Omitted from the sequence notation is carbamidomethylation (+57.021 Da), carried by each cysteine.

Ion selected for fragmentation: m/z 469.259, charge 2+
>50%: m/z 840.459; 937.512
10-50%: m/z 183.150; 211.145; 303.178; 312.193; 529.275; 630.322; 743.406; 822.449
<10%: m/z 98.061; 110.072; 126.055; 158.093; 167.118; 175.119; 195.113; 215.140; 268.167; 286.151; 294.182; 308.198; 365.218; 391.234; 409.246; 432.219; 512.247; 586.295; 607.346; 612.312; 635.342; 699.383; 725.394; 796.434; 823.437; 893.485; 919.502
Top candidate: PPLTPEQR
Certainty: 99%
Other candidates: -
Modifications: none
Formula: C41H68N12O13
Theoretical neutral mass: 936.5029 Da
Cleavages seen: 7 of 7
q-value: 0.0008
Source protein: 30S ribosomal protein S13 (rpsM2, A0ABY3ZCX6)
Position in protein: 4-11
Observed mass: 936.503 Da
Termini: one end was not made by the enzyme
Residues whose order the peaks leave open: none
Interpreted peaks: y1-17 = 158.093 | a2 = 167.118 | y1 = 175.119 | PL-28 internal = 183.150 | b2 = 195.113 | PL internal = 211.145 | LT internal = 215.140 | y2-17 = 286.151 | PLT-18 internal = 294.182 | y2 = 303.178 | b3 = 308.198 | PLT internal = 312.193 | b4-18 = 391.234 | b4 = 409.246 | y3 = 432.219 | y4-17 = 512.247 | y4 = 529.275 | a6 = 607.346 | y5-18 = 612.312 | y5 = 630.322 | b6 = 635.342 | y6-18 = 725.394 | y6 = 743.406 | y7-18 = 822.449 | y7-17 = 823.437 | y7 = 840.459 | p = 937.512

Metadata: Taxon: Streptomyces rimosus subsp. rimosus. Experimental condition: material: cells. Enzymatic digestion was performed using trypsin. Instrument used: Q Exactive HF. Peaks come from MaxQuant's processed lists, in which most multiply charged fragments are given as 1+.